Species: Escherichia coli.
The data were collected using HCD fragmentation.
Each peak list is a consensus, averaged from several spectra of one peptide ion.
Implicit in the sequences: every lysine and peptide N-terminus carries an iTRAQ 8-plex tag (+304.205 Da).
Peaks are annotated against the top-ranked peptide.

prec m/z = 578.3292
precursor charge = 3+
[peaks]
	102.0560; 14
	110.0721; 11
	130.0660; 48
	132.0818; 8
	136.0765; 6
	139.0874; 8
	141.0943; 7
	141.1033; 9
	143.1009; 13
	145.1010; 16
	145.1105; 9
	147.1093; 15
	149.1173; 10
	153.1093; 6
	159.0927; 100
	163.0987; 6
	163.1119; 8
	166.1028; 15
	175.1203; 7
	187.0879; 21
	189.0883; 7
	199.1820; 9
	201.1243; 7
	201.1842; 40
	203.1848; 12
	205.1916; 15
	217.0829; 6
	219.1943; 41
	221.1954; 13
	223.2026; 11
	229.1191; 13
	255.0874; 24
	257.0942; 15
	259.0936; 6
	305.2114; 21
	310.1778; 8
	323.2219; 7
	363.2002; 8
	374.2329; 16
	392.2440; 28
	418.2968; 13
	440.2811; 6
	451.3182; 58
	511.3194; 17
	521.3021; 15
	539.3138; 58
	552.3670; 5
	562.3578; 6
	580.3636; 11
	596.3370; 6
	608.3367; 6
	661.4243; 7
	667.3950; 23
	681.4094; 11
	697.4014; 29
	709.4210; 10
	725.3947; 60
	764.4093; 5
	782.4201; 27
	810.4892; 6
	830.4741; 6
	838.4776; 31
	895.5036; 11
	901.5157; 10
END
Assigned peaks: 102.06 [Imm-E] | 159.09 [Imm-W] | 189.09 [internal SE-CO] | 201.12 [internal LD-CO] | 217.08 [internal SE] | 229.12 [internal LD] | 305.21 [tag ion] | 392.24 [b1] | 451.32 [y1] | 511.32 [a2] | 521.30 [b2-H2O] | 539.31 [b2] | 562.36 [y2-H2O] | 580.36 [y2] | 667.40 [y3] | 697.40 [a3] | 725.39 [b3] | 764.41 [y4-H2O] | 782.42 [y4] | 810.49 [a4] | 838.48 [b4] | 895.50 [y5]
Assignment: SFWLLDSEK (firm, 99%)
Modified residues: only the fixed ones | Calculated mass: 1731.9657 Da | Cleavages seen: 8 of 8 | Species: Escherichia coli | Residues the ladder does not order: none